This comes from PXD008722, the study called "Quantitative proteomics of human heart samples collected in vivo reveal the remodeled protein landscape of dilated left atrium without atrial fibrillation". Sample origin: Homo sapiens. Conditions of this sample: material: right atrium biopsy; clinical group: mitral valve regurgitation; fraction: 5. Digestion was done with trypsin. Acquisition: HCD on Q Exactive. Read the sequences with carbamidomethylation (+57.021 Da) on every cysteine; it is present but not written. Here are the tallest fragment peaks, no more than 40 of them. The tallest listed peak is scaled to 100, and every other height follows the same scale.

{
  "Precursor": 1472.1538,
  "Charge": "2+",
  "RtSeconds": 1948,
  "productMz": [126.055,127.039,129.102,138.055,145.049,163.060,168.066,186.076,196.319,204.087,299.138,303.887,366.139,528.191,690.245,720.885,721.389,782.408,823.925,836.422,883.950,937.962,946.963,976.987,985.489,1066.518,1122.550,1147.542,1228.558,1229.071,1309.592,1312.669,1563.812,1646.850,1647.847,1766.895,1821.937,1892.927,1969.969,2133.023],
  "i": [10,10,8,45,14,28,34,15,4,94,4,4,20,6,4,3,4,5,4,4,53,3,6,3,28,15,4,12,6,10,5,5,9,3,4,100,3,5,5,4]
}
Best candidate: no confident match
Precursor neutral mass: 2942.293 Da